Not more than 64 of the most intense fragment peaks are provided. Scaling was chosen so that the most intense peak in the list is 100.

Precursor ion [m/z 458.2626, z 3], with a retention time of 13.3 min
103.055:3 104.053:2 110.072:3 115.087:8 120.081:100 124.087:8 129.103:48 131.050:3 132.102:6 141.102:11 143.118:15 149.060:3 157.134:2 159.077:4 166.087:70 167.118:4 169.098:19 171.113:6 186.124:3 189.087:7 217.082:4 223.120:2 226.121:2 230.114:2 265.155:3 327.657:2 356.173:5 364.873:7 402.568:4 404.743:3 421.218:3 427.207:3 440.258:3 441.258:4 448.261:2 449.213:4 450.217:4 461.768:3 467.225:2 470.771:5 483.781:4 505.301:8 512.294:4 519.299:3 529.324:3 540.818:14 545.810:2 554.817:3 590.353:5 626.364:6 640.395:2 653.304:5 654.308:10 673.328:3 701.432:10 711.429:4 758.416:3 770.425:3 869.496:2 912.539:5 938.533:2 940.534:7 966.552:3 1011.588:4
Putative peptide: AVNRAKATGAPAVF
Estimated probability: 0.99
Could also be: none close
Modified residues: none
Calculated monoisotopic mass: 1371.7623 Da
Error: +2.7 ppm
Explained intensity: 54%
Cleavages seen: 10 of 13
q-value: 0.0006
Protein match: Isocitrate dehydrogenase [NADP] (idh, A0A0K2G8E9)
Precursor neutral mass: 1371.766 Da
Residues the ladder does not order: A1-V2, N3-R4, T8-G9
Explained peaks:
103.055 3 ?
104.053 2 ?
110.072 3 ?
115.087 8 ?
120.081 100 F immonium
124.087 8 ?
129.103 48 ?
131.050 3 ?
132.102 6 ?
141.102 11 AP-28 internal
143.118 15 a2
149.060 3 ?
157.134 2 ?
159.077 4 TG internal
166.087 70 y1
167.118 4 ?
169.098 19 AP internal
171.113 6 b2
186.124 3 ?
189.087 7 ?
217.082 4 ?
223.120 2 ?
226.121 2 GAP internal
230.114 2 ATG internal
265.155 3 y2
327.657 2 ?
356.173 5 ?
364.873 7 ?
402.568 4 ?
404.743 3 ?
421.218 3 ?
427.207 3 ?
440.258 3 ?
441.258 4 b4
448.261 2 ?
449.213 4 ?
450.217 4 ?
461.768 3 b10-18^2
467.225 2 ?
470.771 5 b10^2
483.781 4 ?
505.301 8 ?
512.294 4 b5
519.299 3 b11^2
529.324 3 ?
540.818 14 ?
545.810 2 b12-18^2
554.817 3 b12^2
590.353 5 ?
626.364 6 ?
640.395 2 b6
653.304 5 ?
654.308 10 ?
673.328 3 ?
701.432 10 ?
711.429 4 b7
758.416 3 ?
770.425 3 ?
869.496 2 b9
912.539 5 a10
938.533 2 ?
940.534 7 b10
966.552 3 ?
1011.588 4 ?

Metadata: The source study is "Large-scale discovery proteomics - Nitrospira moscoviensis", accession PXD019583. The sample was sourced from Nitrospira moscoviensis. Soluble proteins: bead/sonication lysis, TCA precipitation, urea, DTT/IAM, trypsin, high pH RP fractionation (8 fractions). Membranes: French press, ultracentrifugation, DDM solubilisation, LysC/trypsin/chymotrypsin digests, Oasis HLB. Nano-LC DDA on Q Exactive Plus, duplicate injections. Recorded for this sample: strain: M-1; genome: NZ_CP011801.1; material: cells; medium: NOB mineral salts medium with nitrite; setting: membrane bioreactor, steady state; extract: membrane protein fraction (DDM solubilised). The peptides result from digestion with chymotrypsin.